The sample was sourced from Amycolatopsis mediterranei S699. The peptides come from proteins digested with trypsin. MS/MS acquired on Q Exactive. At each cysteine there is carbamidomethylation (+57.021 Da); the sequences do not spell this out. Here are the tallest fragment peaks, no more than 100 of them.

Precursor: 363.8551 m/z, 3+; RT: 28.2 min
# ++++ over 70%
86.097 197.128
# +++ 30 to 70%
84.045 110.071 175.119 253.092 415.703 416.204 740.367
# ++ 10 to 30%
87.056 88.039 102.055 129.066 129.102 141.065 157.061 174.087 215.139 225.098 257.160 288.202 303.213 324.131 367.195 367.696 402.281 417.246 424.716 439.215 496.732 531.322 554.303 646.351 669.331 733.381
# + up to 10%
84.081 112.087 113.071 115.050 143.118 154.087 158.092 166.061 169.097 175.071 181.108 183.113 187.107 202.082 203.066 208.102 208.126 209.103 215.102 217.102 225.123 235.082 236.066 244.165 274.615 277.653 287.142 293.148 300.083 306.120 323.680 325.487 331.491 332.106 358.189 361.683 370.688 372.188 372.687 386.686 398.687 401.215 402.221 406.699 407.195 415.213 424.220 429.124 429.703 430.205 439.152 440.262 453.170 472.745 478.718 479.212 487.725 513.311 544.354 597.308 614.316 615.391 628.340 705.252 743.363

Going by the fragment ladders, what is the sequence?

Precursor m/z 363.8551, charge 3+, neutral mass 1088.543 Da.

y ladder, read from the C-terminal end, beginning with water plus a proton (19.018):
y1 175.119: +156.101 = R
y2 303.213: +128.094 = K
y3 402.281: +99.068 = V
y4 531.322: +129.041 = E
y5 646.351: +115.029 = D
y6 733.381: +87.030 = S
Remaining mass between the last y ion and MH+: 356.17 = a gap, not read here

Together the steps give [gap 356.17]SDEVKR, with each open stretch written as its mass.

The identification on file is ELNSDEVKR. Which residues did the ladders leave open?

356.17: ELN, 356.170 by calculation
Total: 1088.546 Da calculated, 1088.543 Da from the precursor.

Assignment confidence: confident
Fragment ions:
imm L/I	86.097
y_1	175.119
imm E-H2O	84.045
y_7-NH3++	415.703
imm N	87.056
y_4	531.322
a_1	102.055
a_2	215.139
y_6++	367.195
y_3	402.281
y_5	646.351
y_2	303.213
y_4-H2O++	257.160
imm D	88.039
y_6	733.381
b_2-H2O	225.123
imm K-NH3	84.081
y_7++	424.220
y_5++	323.680
y_6-H2O++	358.189
imm R-NH3	112.087
y_5-H2O	628.340
y_1-NH3	158.092
y_7-H2O++	415.213
y_4-H2O	513.311
internal SDE	332.106